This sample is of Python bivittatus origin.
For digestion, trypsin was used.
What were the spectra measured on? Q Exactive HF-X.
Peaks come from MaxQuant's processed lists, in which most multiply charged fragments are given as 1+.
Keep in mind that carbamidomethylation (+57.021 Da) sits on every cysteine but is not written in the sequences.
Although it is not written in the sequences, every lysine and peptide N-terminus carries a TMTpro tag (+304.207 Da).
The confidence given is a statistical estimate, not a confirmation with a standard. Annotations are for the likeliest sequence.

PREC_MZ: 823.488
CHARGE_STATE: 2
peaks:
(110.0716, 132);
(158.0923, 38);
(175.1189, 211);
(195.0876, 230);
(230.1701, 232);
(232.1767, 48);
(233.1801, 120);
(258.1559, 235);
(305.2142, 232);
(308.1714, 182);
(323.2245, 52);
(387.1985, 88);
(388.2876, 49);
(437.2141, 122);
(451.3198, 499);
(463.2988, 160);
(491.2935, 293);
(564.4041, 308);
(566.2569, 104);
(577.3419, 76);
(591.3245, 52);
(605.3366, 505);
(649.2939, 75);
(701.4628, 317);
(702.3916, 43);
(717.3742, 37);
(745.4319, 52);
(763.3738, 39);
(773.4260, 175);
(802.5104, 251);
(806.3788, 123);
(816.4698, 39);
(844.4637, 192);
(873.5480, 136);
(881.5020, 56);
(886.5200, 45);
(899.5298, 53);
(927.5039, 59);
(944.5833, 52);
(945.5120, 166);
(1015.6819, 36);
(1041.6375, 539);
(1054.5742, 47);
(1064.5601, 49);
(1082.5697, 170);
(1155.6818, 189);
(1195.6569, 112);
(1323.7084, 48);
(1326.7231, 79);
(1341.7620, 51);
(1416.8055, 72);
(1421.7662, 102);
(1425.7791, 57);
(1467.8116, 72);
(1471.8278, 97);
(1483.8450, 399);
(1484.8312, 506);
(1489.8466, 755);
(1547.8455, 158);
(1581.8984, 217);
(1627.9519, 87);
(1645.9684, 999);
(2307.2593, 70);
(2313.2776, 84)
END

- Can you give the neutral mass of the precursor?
  1644.961 Da, where the mass equals 2 times (m/z − 1.00728).

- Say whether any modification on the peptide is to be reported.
  No reportable modification.

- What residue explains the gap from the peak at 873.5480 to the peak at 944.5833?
  The gap amounts to 71.0353; the matching residue is alanine (A) at residue mass 71.0371.

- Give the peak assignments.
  {"110.0716": "immonium H", "305.2142": "tag ion", "451.3198": "y1+", "463.2988": "a1+", "491.2935": "b1+", "564.4041": "y2+", "577.3419": "a2+", "591.3245": "internal-PAATHL", "605.3366": "b2+", "701.4628": "y3+", "702.3916": "b3+", "745.4319": "a4+", "773.4260": "b4+", "802.5104": "y4+", "816.4698": "a5+", "844.4637": "b5+", "873.5480": "y5+", "927.5039": "b6-H2O+", "944.5833": "y6+", "945.5120": "b6+", "1041.6375": "y7+", "1054.5742": "a7+", "1064.5601": "b7-H2O+", "1082.5697": "b7+", "1155.6818": "y8+", "1195.6569": "b8+", "1645.9684": "p+"}

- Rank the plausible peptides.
  WNPAATHLK
Confidence: 99%

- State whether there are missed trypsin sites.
  No missed cleavages.